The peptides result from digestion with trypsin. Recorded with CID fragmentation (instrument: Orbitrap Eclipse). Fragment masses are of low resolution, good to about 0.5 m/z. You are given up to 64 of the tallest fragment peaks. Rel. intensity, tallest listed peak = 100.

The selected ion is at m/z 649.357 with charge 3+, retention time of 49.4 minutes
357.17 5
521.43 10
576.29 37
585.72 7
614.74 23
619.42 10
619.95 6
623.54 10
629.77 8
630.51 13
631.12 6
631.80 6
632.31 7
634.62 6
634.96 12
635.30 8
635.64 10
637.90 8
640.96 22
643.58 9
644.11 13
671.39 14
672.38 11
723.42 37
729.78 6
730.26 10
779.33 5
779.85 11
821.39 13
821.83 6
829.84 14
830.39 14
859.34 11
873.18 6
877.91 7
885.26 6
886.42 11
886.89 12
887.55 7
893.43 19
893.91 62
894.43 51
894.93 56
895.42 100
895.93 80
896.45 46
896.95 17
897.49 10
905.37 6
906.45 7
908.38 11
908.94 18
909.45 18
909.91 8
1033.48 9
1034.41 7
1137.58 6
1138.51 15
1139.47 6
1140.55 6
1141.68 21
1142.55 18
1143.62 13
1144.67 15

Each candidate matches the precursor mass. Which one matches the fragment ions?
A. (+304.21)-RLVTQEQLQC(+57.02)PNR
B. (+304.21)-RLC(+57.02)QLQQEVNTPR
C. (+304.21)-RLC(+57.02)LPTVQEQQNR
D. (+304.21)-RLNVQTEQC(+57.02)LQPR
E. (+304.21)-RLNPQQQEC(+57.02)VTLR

Option E: (+304.21)-RLNPQQQEC(+57.02)VTLR. b and y ions matched: 2 for A, 2 for B, 3 for C, 2 for D and 9 for E.

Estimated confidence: 99%
Ions assigned:
521.43  b6++
576.29  b7-H2O++
629.77  y10++
640.96  b8-H2O++
643.58  p-H2O+++
671.39  b3-NH3
730.26  b9++
779.85  b10++
830.39  b11++
886.89  b12++
895.42  b5-H2O
905.37  y7
1033.48  y8
1034.41  y8 iso1